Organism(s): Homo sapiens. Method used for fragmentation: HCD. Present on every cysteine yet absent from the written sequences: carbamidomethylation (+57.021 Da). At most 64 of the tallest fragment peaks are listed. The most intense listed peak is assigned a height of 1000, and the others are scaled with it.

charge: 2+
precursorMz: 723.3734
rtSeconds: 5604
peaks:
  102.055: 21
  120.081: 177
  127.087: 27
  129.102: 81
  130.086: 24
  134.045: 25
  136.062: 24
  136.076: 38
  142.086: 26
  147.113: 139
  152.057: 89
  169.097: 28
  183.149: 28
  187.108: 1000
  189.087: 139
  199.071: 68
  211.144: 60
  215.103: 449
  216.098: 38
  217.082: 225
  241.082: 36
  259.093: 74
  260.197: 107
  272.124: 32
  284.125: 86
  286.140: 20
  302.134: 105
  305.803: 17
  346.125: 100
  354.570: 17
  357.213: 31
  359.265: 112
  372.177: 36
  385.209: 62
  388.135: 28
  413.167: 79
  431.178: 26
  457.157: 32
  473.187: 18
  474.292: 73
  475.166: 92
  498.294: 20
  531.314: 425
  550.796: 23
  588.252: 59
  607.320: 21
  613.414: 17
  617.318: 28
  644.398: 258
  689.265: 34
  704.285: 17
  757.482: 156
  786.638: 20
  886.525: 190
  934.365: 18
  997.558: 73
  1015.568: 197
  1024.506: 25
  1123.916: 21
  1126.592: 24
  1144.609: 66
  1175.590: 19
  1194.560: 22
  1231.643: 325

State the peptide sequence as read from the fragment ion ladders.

Charge 2+ and m/z 723.3734 put the neutral mass of the precursor at 1444.732 Da.

y series read C-terminus first; origin at water plus a proton (19.018):
y1 147.113: +128.095 = K
y2 260.197: +113.084 = L/I
y3 359.265: +99.068 = V
y4 474.292: +115.027 = D
y5 531.314: +57.022 = G
y6 644.398: +113.084 = L/I
y7 757.482: +113.084 = L/I
y8 886.525: +129.043 = E
y9 1015.568: +129.043 = E
y10 1144.609: +129.041 = E
y11 1231.643: +87.034 = S
MH+ - last y ion: 214.10 = tentatively D + V, order unknown

b ions read from the N-terminal end; the starting point is a proton (1.007):
b2 215.103: +214.096 = tentatively D + V, order unknown
b3 302.134: +87.031 = S
b4 431.178: +129.044 = E
b6 689.265: +258.087 = possibly E + E

Together the steps give (214.096 Da)SEEELLGDVLK, with each open stretch written as its mass. I and L are not distinguished.

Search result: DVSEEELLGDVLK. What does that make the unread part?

Gap 214.096 -> DV (214.095)
The whole peptide comes to 1444.730 Da, against 1444.732 measured.

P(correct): 0.99
Identified fragments: 102.055 [Imm-E]; 129.102 [y1-H2O]; 130.086 [y1-NH3]; 147.113 [y1]; 187.108 [a2]; 189.087 [SE-CO internal]; 199.071 [SE-H2O internal]; 215.103 [b2]; 217.082 [SE internal]; 241.082 [EE-H2O internal]; 259.093 [EE internal]; 260.197 [y2]; 272.124 [GDV internal]; 284.125 [b3-H2O]; 286.140 [LGD internal]; 302.134 [b3]; 346.125 [SEE internal]; 359.265 [y3]; 372.177 [EEL internal]; 385.209 [LGDV internal]; 388.135 [EEE internal]; 413.167 [b4-H2O]; 431.178 [b4]; 474.292 [y4]; 475.166 [SEEE internal]; 531.314 [y5]; 607.320 [y11-H2O 2+]; 644.398 [y6]; 689.265 [b6]; 757.482 [y7]; 886.525 [y8]; 997.558 [y9-H2O]; 1015.568 [y9]; 1126.592 [y10-H2O]; 1144.609 [y10]; 1231.643 [y11]